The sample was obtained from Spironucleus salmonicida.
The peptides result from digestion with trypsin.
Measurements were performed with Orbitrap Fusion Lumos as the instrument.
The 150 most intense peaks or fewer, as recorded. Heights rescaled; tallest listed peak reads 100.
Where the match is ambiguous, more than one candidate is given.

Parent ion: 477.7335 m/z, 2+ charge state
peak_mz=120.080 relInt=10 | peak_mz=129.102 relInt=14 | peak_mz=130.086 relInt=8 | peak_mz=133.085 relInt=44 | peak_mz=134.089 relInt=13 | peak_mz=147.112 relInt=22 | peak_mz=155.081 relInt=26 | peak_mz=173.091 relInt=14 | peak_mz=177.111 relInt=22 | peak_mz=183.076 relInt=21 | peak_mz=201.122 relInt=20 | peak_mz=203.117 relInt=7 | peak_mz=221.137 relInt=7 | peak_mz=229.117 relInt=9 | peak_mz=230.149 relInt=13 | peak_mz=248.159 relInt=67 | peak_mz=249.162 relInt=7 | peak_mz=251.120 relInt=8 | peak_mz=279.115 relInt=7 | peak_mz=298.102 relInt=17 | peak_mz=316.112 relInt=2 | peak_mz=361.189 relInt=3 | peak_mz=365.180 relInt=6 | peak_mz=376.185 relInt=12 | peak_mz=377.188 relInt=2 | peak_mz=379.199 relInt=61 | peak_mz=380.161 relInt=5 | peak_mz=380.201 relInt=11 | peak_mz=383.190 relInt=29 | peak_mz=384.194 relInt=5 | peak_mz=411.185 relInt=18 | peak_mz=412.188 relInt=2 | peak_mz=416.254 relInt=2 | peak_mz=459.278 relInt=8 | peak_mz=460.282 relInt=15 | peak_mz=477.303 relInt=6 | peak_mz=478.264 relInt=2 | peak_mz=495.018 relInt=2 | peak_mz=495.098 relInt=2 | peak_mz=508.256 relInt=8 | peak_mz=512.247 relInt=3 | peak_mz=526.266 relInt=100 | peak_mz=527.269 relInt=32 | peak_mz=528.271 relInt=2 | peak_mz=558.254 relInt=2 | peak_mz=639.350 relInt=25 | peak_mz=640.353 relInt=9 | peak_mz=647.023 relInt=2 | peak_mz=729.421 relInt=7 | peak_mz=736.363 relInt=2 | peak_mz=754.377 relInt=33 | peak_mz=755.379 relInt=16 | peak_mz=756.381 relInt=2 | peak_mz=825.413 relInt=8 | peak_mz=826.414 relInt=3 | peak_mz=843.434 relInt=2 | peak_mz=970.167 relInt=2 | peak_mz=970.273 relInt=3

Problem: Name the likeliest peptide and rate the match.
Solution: EADLFMTK [firm, 99%]

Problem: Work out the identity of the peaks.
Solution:
m/z 120.080: imm(F)
m/z 129.102: y1-H2O
m/z 130.086: y1-NH3
m/z 147.112: y1
m/z 173.091: a2
m/z 183.076: b2-H2O
m/z 201.122: int(DL-CO)
m/z 229.117: int(DL)
m/z 230.149: y2-H2O
m/z 248.159: y2
m/z 249.162: y2 13C
m/z 251.120: int(FM-CO)
m/z 279.115: int(FM)
m/z 298.102: b3-H2O
m/z 316.112: b3
m/z 361.189: y3-H2O
m/z 376.185: int(DLF)
m/z 377.188: int(DLF) 13C
m/z 379.199: y3
m/z 380.161: int(FMT)
m/z 380.201: y3 13C
m/z 411.185: b4-H2O
m/z 412.188: b4-H2O 13C
m/z 508.256: y4-H2O
m/z 526.266: y4
m/z 527.269: y4 13C
m/z 528.271: y4 13C2
m/z 558.254: b5-H2O
m/z 639.350: y5
m/z 640.353: y5 13C
m/z 736.363: y6-H2O
m/z 754.377: y6
m/z 755.379: y6 13C
m/z 756.381: y6 13C2
m/z 825.413: y7
m/z 826.414: y7 13C

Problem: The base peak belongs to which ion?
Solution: m/z 526.266 = y4; the last 4 residues (FMTK), charge 1+.